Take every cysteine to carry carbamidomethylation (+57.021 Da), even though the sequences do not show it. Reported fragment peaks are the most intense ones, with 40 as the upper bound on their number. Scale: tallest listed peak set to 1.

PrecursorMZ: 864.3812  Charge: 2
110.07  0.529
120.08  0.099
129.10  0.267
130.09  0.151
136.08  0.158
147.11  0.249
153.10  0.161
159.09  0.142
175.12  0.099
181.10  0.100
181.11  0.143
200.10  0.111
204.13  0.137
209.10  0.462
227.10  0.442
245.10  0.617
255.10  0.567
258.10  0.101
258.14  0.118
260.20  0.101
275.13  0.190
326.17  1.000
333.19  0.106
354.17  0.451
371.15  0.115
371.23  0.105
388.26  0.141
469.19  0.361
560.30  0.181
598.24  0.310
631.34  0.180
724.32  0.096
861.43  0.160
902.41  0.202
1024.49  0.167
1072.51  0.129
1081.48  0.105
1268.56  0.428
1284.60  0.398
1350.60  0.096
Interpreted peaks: 147.11 y(1) +K, 333.19 y(2) +W, 209.10 b(2) +HA, 129.10 y(1)-H2O, 130.09 y(1)-NH3, 181.11 a(2), 110.07 H immonium, 136.08 Y immonium, 159.09 W immonium
Proposed sequence: HATSAMGSSCYELWK (60%)
Neutral mass: 1726.748 Da

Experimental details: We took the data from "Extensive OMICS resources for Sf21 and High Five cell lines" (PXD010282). The study covers Spodoptera frugiperda and Trichoplusia ni. The sample: strain: Sf21; material: cells; extract: tryptic peptides, high pH reversed-phase prefractionated; method: MaxQuant Andromeda peak list, HCD FTMS. Protease for the digest: trypsin. Multiply charged fragments may be listed at their singly charged m/z, since the data were charge-deconvoluted.